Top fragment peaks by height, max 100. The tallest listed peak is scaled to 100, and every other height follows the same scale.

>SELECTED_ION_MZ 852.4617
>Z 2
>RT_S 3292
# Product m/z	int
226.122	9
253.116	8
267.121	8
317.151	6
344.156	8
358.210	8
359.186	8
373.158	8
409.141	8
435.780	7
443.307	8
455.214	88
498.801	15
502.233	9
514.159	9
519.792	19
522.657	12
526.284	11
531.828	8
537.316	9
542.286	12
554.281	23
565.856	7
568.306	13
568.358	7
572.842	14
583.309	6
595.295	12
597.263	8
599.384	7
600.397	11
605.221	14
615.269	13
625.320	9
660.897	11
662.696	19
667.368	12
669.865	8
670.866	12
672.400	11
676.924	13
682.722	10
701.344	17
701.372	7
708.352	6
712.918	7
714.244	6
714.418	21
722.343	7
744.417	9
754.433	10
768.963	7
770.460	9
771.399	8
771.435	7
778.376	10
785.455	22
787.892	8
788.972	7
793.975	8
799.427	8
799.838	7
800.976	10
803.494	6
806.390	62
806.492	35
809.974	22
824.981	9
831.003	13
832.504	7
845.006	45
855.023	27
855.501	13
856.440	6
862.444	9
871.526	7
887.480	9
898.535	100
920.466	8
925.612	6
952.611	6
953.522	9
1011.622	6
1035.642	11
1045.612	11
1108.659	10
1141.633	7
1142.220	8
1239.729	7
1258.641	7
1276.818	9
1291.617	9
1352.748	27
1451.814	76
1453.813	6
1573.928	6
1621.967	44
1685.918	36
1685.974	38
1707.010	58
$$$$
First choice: AIDKPFLLPIEDVFS (0.50) or anything else (0.50)
Precursor neutral mass: 1702.909 Da
What each peak is:
* 253.116 = y2 +FS
* 806.390 = y7
* 785.455 = b7
* 898.535 = b8 +L
* 1108.659 = b10 +PI
* 1352.748 = b12 +ED
* 1451.814 = b13 +V
* 358.210 = internal PFL
* 455.214 = internal PIED
* 554.281 = internal PIEDV
* 701.344 = internal PIEDVF

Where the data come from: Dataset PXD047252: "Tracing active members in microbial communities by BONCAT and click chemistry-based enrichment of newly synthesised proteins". The study's record names Saccharomyces cerevisiae and Escherichia coli str. K-12 substr. W3110. Protease: trypsin. Which instrument? Bruker Daltonics timsTOF series.